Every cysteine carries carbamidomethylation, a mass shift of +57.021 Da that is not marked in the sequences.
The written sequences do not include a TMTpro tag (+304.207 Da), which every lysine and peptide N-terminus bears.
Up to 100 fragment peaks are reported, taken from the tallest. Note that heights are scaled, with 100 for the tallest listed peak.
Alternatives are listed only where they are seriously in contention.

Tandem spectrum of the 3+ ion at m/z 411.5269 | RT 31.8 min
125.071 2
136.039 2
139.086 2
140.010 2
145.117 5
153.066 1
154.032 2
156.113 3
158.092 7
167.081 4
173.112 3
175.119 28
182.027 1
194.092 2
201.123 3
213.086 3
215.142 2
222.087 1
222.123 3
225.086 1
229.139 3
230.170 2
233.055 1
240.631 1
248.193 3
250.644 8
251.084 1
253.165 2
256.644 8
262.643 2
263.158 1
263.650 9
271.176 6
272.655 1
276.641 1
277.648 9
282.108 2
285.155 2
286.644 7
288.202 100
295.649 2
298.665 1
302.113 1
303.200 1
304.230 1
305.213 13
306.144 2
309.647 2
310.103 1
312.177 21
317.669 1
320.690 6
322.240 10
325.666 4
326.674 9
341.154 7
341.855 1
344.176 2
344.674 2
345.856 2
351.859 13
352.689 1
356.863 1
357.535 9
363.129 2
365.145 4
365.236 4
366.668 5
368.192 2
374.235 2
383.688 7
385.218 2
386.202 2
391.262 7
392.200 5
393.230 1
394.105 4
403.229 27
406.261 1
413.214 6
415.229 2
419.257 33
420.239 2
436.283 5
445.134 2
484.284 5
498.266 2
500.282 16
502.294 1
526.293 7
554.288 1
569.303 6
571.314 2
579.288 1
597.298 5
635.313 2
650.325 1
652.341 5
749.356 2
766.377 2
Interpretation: NM[+15.9949]S[+79.9663]PDLR (confidence 99%)
Matched intensity: 49%; Bonds covered: 5 of 6; Taxon: Homo sapiens; Observed mass: 1231.559 Da; Order not fixed by the main ion series: M2-S3
Ions assigned: 175.119 y1; 288.202 y2; 403.229 y3; 500.282 y4; 250.644 y4^2; 419.257 b1; 158.092 y1-17; 271.176 y2-17; 385.218 y3-18; 386.202 y3-17; 569.303 y5-98; 285.155 y5-98^2; 502.294 b2-64; 635.313 b3-98; 391.262 a1; 213.086 int. PD; 305.213 tag ion

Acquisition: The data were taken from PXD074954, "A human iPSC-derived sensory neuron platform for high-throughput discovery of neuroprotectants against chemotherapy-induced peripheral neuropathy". Material from Homo sapiens was analysed. Experimental condition: run type: fraction series; extract: Fe-NTA phosphopeptide enrichment; fraction: 8. The enzyme used for digestion was trypsin. The instrument was Orbitrap Ascend, and the fragmentation method was HCD.